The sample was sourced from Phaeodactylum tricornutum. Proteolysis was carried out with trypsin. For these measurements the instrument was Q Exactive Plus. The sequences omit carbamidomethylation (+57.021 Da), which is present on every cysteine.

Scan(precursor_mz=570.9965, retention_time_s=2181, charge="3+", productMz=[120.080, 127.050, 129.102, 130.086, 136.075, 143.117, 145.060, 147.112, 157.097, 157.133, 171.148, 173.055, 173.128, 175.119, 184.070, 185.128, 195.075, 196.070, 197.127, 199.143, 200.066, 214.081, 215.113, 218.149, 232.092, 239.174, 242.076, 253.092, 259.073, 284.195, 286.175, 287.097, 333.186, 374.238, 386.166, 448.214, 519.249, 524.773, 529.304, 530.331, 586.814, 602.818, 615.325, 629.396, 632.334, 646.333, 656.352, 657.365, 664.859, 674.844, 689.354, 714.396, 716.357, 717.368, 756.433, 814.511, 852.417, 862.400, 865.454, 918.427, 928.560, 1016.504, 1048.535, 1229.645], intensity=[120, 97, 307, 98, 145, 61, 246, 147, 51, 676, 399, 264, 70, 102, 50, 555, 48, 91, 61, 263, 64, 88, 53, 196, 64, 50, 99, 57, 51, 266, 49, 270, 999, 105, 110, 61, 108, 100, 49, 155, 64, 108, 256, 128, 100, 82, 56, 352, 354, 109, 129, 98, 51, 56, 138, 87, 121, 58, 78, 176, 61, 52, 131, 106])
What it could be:
- AIVVVGDENGKVGVGVAK [99%]
Modified residues: none | Chemical formula: C75H131N21O24 | Theoretical neutral mass: 1709.9676 Da | Neutral mass: 1709.968 Da
Peak annotations:
- a2, 157.133
- b2, 185.128
- y14 2+, 664.859
- y1-H2O, 129.102
- b3, 284.195
- y13 2+, 615.325
- y2, 218.149
- y6, 530.331
- y1, 147.112
- y7, 629.396
- y13, 1229.645
- y4, 374.238
- y15 2+, 714.396
- y1-NH3, 130.086
- y9, 814.511
- y12 2+, 586.814
- y10, 928.560
- y14-NH3 2+, 656.352
- y11 2+, 529.304